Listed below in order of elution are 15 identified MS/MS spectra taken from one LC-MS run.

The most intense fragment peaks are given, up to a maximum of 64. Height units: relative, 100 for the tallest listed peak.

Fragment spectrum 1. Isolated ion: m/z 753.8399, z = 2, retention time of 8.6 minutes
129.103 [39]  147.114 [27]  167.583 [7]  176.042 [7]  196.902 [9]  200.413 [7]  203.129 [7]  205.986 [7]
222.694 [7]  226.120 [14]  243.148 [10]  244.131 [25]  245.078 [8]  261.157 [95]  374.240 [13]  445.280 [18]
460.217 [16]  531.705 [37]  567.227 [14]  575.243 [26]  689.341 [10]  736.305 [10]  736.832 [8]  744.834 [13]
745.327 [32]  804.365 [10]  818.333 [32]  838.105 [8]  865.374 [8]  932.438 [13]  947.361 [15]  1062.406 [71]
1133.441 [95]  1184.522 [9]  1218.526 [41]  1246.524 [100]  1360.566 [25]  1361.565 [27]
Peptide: TRSDDQDEDAINK (almost certain)
Calculated mass: 1505.6594 Da
Precursor mass error: +3.9 ppm
Protein match: Adenylate kinase (adk, A0A4P6I2T3)
Position in protein: 160-172
Residues whose order the peaks leave open: T1-D4
Peak annotations:
1246.524,b11
261.157,y2
1133.441,b10
1062.406,b9
1218.526,a11
129.103,y1-18
531.705,b9^2
745.327,prec-17^2
818.333,b7
1361.565,b12+i
147.114,y1
575.243,b5
244.131,y2-17
1360.566,b12
445.280,y4
460.217,b4
947.361,b8
567.227,b10^2
932.438,y8
374.240,y3
744.834,prec-18^2
689.341,y6
243.148,y2-18
804.365,y7
245.078,internal DE

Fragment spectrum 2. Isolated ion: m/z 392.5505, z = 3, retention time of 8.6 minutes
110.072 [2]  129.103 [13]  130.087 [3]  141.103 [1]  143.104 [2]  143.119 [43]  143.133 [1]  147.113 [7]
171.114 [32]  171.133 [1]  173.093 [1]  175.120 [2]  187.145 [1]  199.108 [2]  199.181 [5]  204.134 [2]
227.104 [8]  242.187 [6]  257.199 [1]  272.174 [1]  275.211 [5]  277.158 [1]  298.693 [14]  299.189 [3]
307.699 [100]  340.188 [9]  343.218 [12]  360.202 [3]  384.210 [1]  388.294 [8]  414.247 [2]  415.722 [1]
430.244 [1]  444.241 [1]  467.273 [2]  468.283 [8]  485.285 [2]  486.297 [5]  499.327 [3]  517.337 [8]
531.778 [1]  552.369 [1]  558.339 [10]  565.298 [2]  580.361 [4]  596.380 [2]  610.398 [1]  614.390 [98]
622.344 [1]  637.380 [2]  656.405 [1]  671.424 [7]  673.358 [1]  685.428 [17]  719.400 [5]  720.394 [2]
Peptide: LTNQPHAPAAR (highly likely)
Calculated mass: 1174.6207 Da
Precursor mass error: +7.6 ppm
Protein match: ABC transporter ATP-binding protein (C3Y92_18820, A0A4P6HUK7)
Position in protein: 376-386
Residues whose order the peaks leave open: T2-Q4, P8-A10
Peak annotations:
719.400,y7
360.202,y7^2
485.285,y5
110.072,Imm-H
175.120,y1
414.247,y4
531.778,y10^2
622.344,y6
187.145,a2
415.722,y8-17^2

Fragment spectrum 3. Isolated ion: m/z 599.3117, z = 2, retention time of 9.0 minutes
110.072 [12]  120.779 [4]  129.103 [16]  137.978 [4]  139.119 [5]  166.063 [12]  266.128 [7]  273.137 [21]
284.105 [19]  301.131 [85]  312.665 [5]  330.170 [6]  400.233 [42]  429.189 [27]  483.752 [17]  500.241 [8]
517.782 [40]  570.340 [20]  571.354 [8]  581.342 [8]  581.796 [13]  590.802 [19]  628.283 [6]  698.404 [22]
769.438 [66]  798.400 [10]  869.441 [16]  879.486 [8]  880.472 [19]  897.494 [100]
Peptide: YHQAQAVPAGR (almost certain)
Calculated mass: 1196.6051 Da
Precursor mass error: +3.2 ppm
Protein match: GTP cyclohydrolase 1 type 2 homolog (C3Y92_08100, A0A4P6HJ34)
Position in protein: 276-286
Residues whose order the peaks leave open: A6-V7, P8-A9, G10-R11
Peak annotations:
897.494,y9
301.131,b2
769.438,y8
400.233,y4
517.782,y10^2
429.189,b3
698.404,y7
273.137,a2
570.340,y6
590.802,prec-17^2
880.472,y9-17
483.752,b9^2
110.072,Imm-H
798.400,b7
266.128,internal HQ
628.283,b5

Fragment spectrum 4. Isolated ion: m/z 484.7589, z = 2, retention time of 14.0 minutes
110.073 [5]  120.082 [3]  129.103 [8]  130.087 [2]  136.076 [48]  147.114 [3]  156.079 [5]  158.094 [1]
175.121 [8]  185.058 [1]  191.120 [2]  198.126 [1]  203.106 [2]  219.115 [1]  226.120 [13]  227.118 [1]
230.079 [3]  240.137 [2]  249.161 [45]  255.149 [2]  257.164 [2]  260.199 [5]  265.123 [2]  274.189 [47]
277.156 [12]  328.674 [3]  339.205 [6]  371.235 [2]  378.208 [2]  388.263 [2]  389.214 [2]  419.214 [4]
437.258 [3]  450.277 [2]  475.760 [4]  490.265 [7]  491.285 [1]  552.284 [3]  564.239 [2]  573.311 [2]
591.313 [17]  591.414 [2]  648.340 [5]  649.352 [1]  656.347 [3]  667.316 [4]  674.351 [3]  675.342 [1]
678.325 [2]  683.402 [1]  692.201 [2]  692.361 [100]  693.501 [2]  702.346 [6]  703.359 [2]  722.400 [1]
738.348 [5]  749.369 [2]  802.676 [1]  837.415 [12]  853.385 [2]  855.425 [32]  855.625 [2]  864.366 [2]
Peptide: IYTTTDVR (almost certain)
Calculated mass: 967.4975 Da
Precursor mass error: +6.0 ppm
Protein match: Glycerol-3-phosphate dehydrogenase [NAD(P)+] (gpsA, A0A4P6HQN9)
Position in protein: 174-181
Residues whose order the peaks leave open: none
Peak annotations:
692.361,y6
136.076,Imm-Y
274.189,y2
249.161,a2
855.425,y7
591.313,y5
837.415,y7-18
277.156,b2
175.121,y1
490.265,y4
419.214,y7-18^2
674.351,y6-18
378.208,b3
257.164,y2-17
203.106,internal TT
389.214,y3
158.094,y1-17

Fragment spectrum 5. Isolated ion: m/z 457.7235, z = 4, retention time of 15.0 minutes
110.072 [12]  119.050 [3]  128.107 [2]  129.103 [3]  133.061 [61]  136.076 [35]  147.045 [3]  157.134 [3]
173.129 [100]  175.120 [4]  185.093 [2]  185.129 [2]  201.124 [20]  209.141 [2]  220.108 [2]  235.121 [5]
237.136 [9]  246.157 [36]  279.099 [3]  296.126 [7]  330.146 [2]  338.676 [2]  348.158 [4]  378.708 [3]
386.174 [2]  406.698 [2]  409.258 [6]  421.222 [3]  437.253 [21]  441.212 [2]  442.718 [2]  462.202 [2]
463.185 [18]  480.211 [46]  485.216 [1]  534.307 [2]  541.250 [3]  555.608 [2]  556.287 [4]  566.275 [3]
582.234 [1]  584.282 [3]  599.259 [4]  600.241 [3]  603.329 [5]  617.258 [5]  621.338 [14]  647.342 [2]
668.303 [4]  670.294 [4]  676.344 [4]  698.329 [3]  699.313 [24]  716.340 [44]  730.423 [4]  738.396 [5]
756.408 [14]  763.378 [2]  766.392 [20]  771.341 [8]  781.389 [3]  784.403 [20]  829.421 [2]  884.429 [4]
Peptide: YGSGHTEVILTENHDR (highly likely)
Calculated mass: 1826.8547 Da
Precursor mass error: +5.5 ppm
Protein match: Gamma-glutamyl phosphate reductase (proA, A0A4P6HM51)
Position in protein: 338-353
Residues whose order the peaks leave open: G2-I9, N13-D15
Peak annotations:
136.076,Imm-Y
110.072,Imm-H
771.341,y6
884.429,y7
175.120,y1
670.294,y5
541.250,y4
386.174,y6^2
555.608,y15^3
442.718,y7^2

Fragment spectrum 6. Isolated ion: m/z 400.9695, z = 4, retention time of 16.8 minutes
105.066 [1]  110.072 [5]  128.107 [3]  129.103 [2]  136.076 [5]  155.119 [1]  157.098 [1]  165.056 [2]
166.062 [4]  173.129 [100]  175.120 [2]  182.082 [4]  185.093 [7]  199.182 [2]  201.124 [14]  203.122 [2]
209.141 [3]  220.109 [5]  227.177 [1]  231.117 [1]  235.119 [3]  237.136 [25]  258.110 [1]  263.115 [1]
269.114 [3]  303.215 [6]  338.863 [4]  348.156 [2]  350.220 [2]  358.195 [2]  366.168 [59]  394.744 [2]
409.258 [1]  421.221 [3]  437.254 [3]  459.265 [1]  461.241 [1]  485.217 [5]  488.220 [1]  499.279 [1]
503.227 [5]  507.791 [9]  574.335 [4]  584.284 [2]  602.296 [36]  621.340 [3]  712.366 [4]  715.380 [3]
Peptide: MVAGEVPETLRDKR (highly likely)
Calculated mass: 1599.8403 Da
Precursor mass error: +5.4 ppm
Protein match: Clp protease ClpC (C3Y92_06035, A0A4P6HI48)
Position in protein: 327-340
Residues whose order the peaks leave open: M1-V2, A3-E5, T9-D12
Peak annotations:
507.791,y8^2
303.215,y2
338.863,y8^3
203.122,a2
175.120,y1
394.744,y6^2
459.265,y7^2
488.220,b5
499.279,y8-17^2
231.117,b2

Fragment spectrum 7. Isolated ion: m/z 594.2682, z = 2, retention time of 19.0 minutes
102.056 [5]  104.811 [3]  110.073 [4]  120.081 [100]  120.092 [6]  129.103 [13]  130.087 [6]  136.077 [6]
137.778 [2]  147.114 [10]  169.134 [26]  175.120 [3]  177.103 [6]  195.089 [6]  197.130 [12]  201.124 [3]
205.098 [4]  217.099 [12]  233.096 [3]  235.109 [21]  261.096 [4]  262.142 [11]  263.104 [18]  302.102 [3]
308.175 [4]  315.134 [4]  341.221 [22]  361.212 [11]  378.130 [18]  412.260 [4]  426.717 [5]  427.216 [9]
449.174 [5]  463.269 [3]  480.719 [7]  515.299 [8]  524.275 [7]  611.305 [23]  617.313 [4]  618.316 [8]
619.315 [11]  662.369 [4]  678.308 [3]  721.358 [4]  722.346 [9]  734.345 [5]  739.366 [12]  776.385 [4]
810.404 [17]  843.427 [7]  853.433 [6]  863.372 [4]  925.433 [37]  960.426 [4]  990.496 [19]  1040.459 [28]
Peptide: FDDAQSYVDK (almost certain)
Calculated mass: 1186.5142 Da
Precursor mass error: +6.4 ppm
Protein match: 4Fe-4S ferredoxin (C3Y92_15350, A0A4P6HQR9)
Position in protein: 170-179
Residues whose order the peaks leave open: none
Peak annotations:
120.081,Imm-F
925.433,y8
1040.459,y9
611.305,y5
235.109,a2
378.130,b3
263.104,b2
810.404,y7
129.103,y1-18
739.366,y6
262.142,y2
361.212,y3
147.114,y1
722.346,y6-17
524.275,y4
136.077,Imm-Y
130.087,y1-17
449.174,b4
315.134,internal DAQ
721.358,y6-18
302.102,internal DDA

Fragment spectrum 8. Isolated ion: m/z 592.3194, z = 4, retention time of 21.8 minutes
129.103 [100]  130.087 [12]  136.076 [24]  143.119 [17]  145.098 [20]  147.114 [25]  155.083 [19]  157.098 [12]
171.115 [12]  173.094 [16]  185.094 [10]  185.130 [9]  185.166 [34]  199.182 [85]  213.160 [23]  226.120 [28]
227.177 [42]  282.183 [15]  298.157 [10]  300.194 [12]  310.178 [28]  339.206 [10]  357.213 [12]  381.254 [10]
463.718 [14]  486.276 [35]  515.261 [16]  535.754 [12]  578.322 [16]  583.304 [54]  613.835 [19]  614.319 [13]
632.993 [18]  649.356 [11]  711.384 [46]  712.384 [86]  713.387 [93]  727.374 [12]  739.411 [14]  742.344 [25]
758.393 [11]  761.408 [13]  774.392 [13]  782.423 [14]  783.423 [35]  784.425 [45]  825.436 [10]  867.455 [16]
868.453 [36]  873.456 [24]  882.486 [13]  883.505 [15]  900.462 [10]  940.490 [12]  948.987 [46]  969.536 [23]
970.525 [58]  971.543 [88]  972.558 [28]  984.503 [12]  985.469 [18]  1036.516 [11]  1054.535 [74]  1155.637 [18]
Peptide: LLATAPSDKADQPSPLDEELKK (highly likely)
Calculated mass: 2365.2377 Da
Precursor mass error: +4.6 ppm
Protein match: Uncharacterized protein (C3Y92_03950, A0A4P6HMU7)
Position in protein: 92-113
Residues whose order the peaks leave open: A3-T4, S7-Q12, P13-S14, P15-L16, D17-K21
Peak annotations:
129.103,y1-18
971.543,y8
199.182,a2
948.987,y17^2
227.177,b2
486.276,y8^2
147.114,y1
1155.637,y10
632.993,y17^3
578.322,y10^2
761.408,y6
130.087,y1-17
984.503,y18^2
357.213,internal LATA
381.254,b4-18
900.462,y16^2

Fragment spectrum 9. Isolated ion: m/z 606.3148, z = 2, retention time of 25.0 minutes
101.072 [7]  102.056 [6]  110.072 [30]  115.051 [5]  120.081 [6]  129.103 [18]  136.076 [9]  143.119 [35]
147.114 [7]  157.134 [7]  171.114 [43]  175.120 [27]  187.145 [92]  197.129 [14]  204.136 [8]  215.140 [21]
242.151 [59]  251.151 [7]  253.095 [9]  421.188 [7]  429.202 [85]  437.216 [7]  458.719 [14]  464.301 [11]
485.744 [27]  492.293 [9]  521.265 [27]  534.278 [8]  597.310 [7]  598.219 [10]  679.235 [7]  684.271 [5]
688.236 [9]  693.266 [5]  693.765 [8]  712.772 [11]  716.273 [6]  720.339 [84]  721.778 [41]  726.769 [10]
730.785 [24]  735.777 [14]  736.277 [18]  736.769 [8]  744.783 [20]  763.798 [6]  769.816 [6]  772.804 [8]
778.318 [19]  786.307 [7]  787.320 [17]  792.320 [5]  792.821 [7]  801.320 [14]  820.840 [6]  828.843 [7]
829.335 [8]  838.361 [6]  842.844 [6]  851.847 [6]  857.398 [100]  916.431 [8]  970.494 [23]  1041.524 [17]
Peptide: GLALHDALMDR (almost certain)
Calculated mass: 1210.6128 Da
Precursor mass error: +1.8 ppm
Protein match: Electron transfer flavoprotein-ubiquinone oxidoreductase (C3Y92_01770, A0A4P6HHS5)
Position in protein: 494-504
Residues whose order the peaks leave open: G1-L2, D6-A7, M9-D10
Peak annotations:
857.398,y7
429.202,y7^2
720.339,y6
242.151,b3
171.114,b2
143.119,a2
110.072,Imm-H
521.265,y9^2
175.120,y1
485.744,y8^2
1041.524,y9
464.301,a5
492.293,b5
253.095,internal HD
534.278,y4
251.151,internal LH
597.310,prec-18^2
437.216,internal ALHD
421.188,y3

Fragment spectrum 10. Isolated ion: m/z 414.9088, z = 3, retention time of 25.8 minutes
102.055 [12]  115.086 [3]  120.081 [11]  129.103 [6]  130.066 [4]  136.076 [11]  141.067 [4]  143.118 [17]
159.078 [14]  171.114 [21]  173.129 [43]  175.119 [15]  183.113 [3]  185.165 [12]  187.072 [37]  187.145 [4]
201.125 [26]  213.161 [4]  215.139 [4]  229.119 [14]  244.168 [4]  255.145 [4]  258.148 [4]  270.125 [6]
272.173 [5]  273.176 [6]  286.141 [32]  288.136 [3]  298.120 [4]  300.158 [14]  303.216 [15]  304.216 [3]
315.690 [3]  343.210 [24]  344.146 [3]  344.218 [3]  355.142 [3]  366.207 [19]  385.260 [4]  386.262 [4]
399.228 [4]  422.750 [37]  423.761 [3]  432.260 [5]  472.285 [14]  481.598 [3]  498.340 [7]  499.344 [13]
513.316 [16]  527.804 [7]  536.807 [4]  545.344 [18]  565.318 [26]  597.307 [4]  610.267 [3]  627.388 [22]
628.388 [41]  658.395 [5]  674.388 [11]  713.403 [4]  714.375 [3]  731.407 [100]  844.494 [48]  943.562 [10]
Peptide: LGEVLGELEKR (almost certain)
Calculated mass: 1241.6980 Da
Precursor mass error: +5.3 ppm
Protein match: Polyhydroxyalkanoate synthesis regulator (C3Y92_15095, A0A4V0YR41)
Position in protein: 21-31
Residues whose order the peaks leave open: none
Peak annotations:
731.407,y6
844.494,y7
187.072,internal GE
422.750,y7^2
286.141,internal GEV
201.125,internal EV-28
565.318,y10^2
171.114,b2
366.207,y6^2
545.344,y4
143.118,a2
175.119,y1
303.216,y2
300.158,b3
229.119,internal EV
472.285,y8^2
159.078,internal GE-28
102.055,Imm-E
185.165,internal VL-28
674.388,y5
943.562,y8
527.804,y9-18^2
273.176,y4^2
432.260,y3
536.807,y9^2
258.148,internal EK
713.403,y6-18
213.161,internal VL
399.228,b4

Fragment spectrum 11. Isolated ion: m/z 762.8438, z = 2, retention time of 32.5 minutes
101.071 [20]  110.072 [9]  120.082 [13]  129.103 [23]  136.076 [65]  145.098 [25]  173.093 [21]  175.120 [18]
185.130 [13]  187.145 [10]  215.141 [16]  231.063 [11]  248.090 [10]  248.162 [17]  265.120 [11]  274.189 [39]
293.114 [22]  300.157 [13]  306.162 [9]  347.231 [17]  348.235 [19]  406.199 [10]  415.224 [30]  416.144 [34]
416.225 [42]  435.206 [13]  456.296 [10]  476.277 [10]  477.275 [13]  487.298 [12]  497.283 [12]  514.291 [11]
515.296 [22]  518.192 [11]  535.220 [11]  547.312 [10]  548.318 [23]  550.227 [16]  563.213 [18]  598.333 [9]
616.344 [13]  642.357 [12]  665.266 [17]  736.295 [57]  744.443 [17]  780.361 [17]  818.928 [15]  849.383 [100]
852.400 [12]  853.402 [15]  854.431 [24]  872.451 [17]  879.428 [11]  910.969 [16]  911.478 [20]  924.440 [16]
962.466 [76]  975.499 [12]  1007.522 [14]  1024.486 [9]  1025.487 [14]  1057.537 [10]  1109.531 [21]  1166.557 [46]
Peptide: DDQGFILADDEMR (almost certain)
Calculated mass: 1523.6562 Da
Precursor mass error: +11.0 ppm
Protein match: Thioredoxin reductase (trxB, A0A4P6HKC6)
Position in protein: 252-264
Residues whose order the peaks leave open: none
Peak annotations:
849.383,y7
962.466,y8
736.295,y6
1166.557,y10
416.144,b4
1109.531,y9
101.071,Imm-Q
563.213,b5
175.120,y1
665.266,y5
550.227,y4
300.157,internal LAD
435.206,y3
120.082,Imm-F
535.220,a5
231.063,b2
306.162,y2

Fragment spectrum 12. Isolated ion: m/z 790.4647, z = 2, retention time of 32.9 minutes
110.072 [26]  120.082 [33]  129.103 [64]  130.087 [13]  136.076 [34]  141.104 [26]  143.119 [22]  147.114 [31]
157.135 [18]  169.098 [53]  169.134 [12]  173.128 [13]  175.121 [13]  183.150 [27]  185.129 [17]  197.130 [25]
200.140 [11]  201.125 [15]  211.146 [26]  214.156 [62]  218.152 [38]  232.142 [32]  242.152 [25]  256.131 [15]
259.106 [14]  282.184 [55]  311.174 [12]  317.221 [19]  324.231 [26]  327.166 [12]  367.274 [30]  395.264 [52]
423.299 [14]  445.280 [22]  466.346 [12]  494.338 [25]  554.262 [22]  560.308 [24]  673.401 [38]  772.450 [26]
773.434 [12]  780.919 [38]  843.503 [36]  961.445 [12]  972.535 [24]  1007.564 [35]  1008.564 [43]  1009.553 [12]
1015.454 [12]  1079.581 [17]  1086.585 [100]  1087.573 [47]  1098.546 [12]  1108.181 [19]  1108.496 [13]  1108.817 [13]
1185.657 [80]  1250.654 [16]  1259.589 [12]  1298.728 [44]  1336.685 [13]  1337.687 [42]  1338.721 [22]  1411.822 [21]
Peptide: APILVNEAVIDQVAK (almost certain)
Calculated mass: 1578.8981 Da
Precursor mass error: +10.6 ppm
Protein match: Bifunctional nuclease family protein (C3Y92_07800, A0A4P6HJ74)
Position in protein: 116-130
Residues whose order the peaks leave open: A1-P2
Peak annotations:
1086.585,y10
1185.657,y11
129.103,y1-18
282.184,b3
169.098,b2
395.264,b4
1298.728,y12
673.401,y6
218.152,y2
843.503,y8
147.114,y1
367.274,a4
183.150,internal PI-28
211.146,internal PI
324.231,internal PIL
772.450,y7
141.104,a2
494.338,b5
972.535,y9
560.308,y5
445.280,y4
1411.822,y13
317.221,y3
201.125,y2-17
423.299,internal PILV
130.087,y1-17
200.140,y2-18

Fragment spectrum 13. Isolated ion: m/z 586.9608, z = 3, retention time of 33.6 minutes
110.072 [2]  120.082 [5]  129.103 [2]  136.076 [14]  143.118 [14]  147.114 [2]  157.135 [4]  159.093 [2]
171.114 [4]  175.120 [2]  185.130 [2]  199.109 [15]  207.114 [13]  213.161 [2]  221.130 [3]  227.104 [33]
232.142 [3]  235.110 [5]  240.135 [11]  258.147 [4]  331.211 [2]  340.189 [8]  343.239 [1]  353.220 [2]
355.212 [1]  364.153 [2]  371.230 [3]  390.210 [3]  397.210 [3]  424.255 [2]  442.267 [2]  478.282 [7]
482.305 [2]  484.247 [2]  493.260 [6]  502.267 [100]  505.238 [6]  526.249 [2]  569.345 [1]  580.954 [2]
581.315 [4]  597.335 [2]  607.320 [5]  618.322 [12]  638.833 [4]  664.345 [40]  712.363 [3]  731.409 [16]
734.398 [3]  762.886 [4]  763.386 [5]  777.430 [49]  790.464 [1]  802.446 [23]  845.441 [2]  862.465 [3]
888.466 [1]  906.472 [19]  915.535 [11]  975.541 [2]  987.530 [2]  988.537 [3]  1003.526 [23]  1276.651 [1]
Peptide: AYTFDWLQHIEAHK (highly likely)
Calculated mass: 1757.8526 Da
Precursor mass error: +4.6 ppm
Protein match: Uncharacterized protein (C3Y92_20475, A0A4P6I691)
Position in protein: 409-422
Residues whose order the peaks leave open: A1-Y2, A12-H13
Peak annotations:
136.076,Imm-Y
207.114,a2
763.386,y12^2+i
235.110,b2
120.082,Imm-F
762.886,y12^2
581.315,y9^2
638.833,y10^2
712.363,y11^2
862.465,y7
734.398,y6
147.114,y1
129.103,y1-18
110.072,Imm-H
975.541,y8
597.335,y5
159.093,Imm-W
484.247,y4
845.441,y7-17
580.954,prec-18^3
355.212,y3
1276.651,y10
Apparently also in the isolation window: GIPEIGEFVGR, charge 2, m/z 587.32; its peaks: b2 171.114, y1 175.120, y2 232.142, y3 331.211, b4 397.210, y4 478.282, y5 607.320, y6 664.345, y7 777.430, y8 906.472, y9 1003.526

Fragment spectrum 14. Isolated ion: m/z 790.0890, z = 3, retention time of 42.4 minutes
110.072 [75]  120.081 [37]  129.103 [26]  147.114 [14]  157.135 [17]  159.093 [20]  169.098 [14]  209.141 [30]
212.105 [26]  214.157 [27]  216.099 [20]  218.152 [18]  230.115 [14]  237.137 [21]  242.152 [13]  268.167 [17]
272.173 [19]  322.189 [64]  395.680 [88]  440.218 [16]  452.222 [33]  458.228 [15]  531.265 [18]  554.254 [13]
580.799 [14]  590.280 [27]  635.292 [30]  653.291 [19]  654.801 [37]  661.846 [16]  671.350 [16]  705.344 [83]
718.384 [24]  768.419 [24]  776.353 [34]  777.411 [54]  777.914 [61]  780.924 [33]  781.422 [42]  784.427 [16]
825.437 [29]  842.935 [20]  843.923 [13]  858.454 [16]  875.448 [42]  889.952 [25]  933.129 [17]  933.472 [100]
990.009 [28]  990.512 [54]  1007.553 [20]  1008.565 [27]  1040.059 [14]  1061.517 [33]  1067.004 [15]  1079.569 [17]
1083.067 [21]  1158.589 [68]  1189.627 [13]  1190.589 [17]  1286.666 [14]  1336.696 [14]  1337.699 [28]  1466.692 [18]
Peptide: SGALEILMPAVQPADLWKESGR (highly likely)
Calculated mass: 2367.2257 Da
Precursor mass error: +8.2 ppm
Protein match: Proline--tRNA ligase (proS, A0A4P6HQB2)
Position in protein: 64-85
Residues whose order the peaks leave open: S1-A3, L4-E5, P9-V11, D15-R22
Peak annotations:
1158.589,y10
777.914,y14^2+i
777.411,y14^2
990.512,y8
1061.517,y9
768.419,y14-18^2
216.099,b3
842.935,y15^2
159.093,Imm-W
531.265,y9^2
440.218,b5-18
784.427,prec-17^3
858.454,y7-17
458.228,b5
1286.666,y11

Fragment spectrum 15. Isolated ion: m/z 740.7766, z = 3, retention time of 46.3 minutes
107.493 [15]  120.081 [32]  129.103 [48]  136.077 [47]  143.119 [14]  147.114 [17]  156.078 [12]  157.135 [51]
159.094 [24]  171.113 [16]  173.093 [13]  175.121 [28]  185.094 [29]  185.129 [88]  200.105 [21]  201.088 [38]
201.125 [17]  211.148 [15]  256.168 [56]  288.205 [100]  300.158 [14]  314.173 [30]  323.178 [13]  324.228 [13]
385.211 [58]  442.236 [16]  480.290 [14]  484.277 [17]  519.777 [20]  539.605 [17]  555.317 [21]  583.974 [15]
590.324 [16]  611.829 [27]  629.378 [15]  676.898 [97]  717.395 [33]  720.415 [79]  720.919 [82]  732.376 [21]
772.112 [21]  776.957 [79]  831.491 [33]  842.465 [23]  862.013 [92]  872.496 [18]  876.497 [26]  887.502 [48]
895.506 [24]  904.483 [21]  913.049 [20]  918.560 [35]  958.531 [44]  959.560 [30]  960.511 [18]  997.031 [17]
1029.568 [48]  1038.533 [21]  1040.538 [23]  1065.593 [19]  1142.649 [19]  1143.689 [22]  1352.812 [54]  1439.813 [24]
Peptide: ALAELGIISPLLAAGIGKEDIR (almost certain)
Calculated mass: 2219.2889 Da
Precursor mass error: +8.6 ppm
Protein match: ATP-dependent sacrificial sulfur transferase LarE (larE, A0A4V0YQQ0)
Position in protein: 149-170
Residues whose order the peaks leave open: A1-L2, P10-L11, G15-I16, G17-D20
Peak annotations:
288.205,y2
676.898,y13^2
862.013,y17^2
185.129,b2
720.919,y14^2+i
720.415,y14^2
776.957,y15^2
385.211,b4
256.168,b3
1352.812,y13
157.135,a2
1029.568,y10
887.502,y8
958.531,y9
201.088,internal AE
918.560,y18^2
717.395,y6
314.173,internal LAE
185.094,internal SP
175.121,y1
1439.813,y14
555.317,b6
200.105,internal AAG
1142.649,y11
201.125,internal IS
171.113,internal LG
143.119,internal LG-28
480.290,b5-18
300.158,internal ELG
173.093,internal AE-28
324.228,internal PLL

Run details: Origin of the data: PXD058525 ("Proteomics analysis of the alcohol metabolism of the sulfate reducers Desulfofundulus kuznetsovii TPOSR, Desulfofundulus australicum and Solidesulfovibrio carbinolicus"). Sample details: material: cells; genotype: wild type; treatment: electron donor: methanol; dose: 20 mM; medium: sulfate basal medium with cobalt and vitamin B12; time: mid-exponential phase. The protease here was trypsin. The instrument in this experiment was Orbitrap Exploris 480; ions were fragmented by HCD.